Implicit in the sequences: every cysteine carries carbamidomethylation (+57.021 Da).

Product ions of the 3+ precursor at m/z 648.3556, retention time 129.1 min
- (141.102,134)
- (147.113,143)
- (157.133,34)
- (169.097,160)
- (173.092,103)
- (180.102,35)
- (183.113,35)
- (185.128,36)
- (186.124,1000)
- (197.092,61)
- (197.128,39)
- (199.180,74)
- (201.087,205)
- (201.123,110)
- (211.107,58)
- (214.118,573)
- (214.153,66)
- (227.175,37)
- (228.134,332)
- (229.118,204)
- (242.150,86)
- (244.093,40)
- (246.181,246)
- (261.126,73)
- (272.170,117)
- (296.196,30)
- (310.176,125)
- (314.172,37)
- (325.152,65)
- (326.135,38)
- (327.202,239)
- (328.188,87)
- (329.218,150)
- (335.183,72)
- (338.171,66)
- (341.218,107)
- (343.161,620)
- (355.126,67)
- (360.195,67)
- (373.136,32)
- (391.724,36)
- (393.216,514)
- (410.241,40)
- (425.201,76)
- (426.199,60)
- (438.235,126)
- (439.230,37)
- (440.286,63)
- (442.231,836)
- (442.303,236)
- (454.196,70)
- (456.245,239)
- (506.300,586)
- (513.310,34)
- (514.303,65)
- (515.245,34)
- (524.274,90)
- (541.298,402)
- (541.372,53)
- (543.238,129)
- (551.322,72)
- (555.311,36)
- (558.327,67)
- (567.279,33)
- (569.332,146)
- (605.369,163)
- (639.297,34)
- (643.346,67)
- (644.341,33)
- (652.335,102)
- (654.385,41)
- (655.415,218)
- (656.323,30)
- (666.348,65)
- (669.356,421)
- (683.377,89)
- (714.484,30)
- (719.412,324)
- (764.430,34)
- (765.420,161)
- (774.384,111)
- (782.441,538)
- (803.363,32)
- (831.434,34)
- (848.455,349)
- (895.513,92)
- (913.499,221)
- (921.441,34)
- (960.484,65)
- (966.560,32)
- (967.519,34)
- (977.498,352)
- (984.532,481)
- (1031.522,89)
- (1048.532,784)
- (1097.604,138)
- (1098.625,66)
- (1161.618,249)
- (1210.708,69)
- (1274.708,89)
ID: NVEVVQIIAEENVLM[Oxidation]VK [firm]
PTMs: oxidation on M15
Formula: C85H147N21O28S
Theoretical neutral mass: 1942.0445 Da
Error: +0.2 ppm
Intensity explained: 82%
Bond coverage: 15 of 16
Source protein: Large ribosomal subunit protein uL3 (rplC, Q6MJ15)
Order taken from the database: N1-V2
Ions assigned: 147.113 -> y(1), 157.133 -> int(IA-28), 173.092 -> int(AE-28), 185.128 -> int(IA), 186.124 -> a(2), 197.092 -> b(2)-17, 199.180 -> int(II-28), 201.087 -> int(AE), 201.123 -> int(VE-28), 211.107 -> int(VE-18), 214.118 -> b(2), 214.153 -> int(QI-28), 227.175 -> int(II), 228.134 -> int(VQ), 229.118 -> int(VE), 242.150 -> int(QI), 244.093 -> int(EN), 246.181 -> y(2), 261.126 -> int(LM[Oxidation]), 310.176 -> int(VEV-18), 314.172 -> int(IAE), 325.152 -> b(3)-18, 326.135 -> b(3)-17, 327.202 -> int(VVQ), 328.188 -> int(VEV), 329.218 -> y(3)-64, 341.218 -> int(VQI), 343.161 -> b(3), 355.126 -> int(EEN-18), 360.195 -> int(VLM[Oxidation]), 373.136 -> int(EEN), 393.216 -> y(3), 425.201 -> b(4)-17, 440.286 -> int(VVQI), 442.231 -> b(4), 442.303 -> y(4)-64, 456.245 -> int(EVVQ), 506.300 -> y(4), 524.274 -> b(5)-17, 541.298 -> b(5), 541.372 -> y(5)-64, 605.369 -> y(5), 652.335 -> b(6)-17, 655.415 -> y(6)-64, 669.356 -> b(6), 719.412 -> y(6), 764.430 -> b(7)-18, 765.420 -> b(7)-17, 782.441 -> b(7), 831.434 -> y(7)-17, 848.455 -> y(7), 913.499 -> y(8)-64, 966.560 -> b(9), 977.498 -> y(8), 984.532 -> y(9)-64, 1048.532 -> y(9), 1161.618 -> y(10), 1210.708 -> y(11)-64, 1274.708 -> y(11)

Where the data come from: Whole cell extracts or sucrose-gradient fractions digested with LysC/trypsin (iST PreOmics kit); nano-LC C18 with DMSO/formic acid gradients; data-dependent positive mode on Q Exactive (HCD) or LTQ Orbitrap Velos (CID); MaxQuant label-free quantification. Conditions of this sample: organism: Bdellovibrio bacteriovorus; material: cells; extract: whole cell extract; method: Q Exactive, HCD, 120 min gradient. Enzymatic digestion was performed using trypsin. MS/MS fragmentation: HCD.